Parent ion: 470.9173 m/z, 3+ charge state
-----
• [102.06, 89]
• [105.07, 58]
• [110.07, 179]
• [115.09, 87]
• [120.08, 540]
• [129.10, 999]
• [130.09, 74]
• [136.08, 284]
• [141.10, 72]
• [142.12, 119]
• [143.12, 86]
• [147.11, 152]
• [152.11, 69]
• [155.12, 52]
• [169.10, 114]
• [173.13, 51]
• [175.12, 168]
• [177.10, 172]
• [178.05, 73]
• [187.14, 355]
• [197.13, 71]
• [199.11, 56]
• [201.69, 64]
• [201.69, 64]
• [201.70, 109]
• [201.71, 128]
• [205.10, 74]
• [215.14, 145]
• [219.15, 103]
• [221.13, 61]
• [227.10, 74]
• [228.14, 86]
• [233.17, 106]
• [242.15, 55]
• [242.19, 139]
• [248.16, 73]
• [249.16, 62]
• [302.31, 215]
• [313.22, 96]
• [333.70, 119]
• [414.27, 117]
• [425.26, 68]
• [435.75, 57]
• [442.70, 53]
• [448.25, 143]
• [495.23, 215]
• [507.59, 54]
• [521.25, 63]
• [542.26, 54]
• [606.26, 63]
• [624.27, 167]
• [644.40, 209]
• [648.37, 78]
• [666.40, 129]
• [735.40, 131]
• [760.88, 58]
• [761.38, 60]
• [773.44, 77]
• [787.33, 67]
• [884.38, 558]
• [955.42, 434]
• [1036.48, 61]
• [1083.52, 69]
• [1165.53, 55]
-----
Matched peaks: y1 +K = 147.11 | y2 +T = 248.16 | y4 +SC(+57.02) = 495.23 | y5 +E = 624.27 | y6 +Y = 787.33 | y7 +P = 884.38 | y7^2+ = 442.70 | y8 +A = 955.42 | y9 +K = 1083.52 | y9^2+ = 542.26 | b2 +LT = 215.14 | y1-H2O = 129.10 | y1-NH3 = 130.09 | y5-H2O = 606.26 | b2-H2O = 197.13 | a2 = 187.14 | LKA internal = 313.22 | TLKA internal = 414.27 | immonium E = 102.06 | immonium Y = 136.08
Candidate sequences:
1) LTLKAPYESC(+57.02)TK, 0.99
Modified residues: carbamidomethylation on C10; Share of listed intensity explained: 47%; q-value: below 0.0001; Taxon: Bos taurus; Observed mass: 1409.730 Da; Stretches of unproven order: L1-T2, S9-C10

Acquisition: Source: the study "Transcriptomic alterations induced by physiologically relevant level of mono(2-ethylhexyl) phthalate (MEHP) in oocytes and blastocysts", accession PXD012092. The biological source of the sample is Bos taurus. Conditions of this sample: material: in vitro matured oocytes (pool of 200). Proteolysis was carried out with trypsin. The instrument was Q Exactive.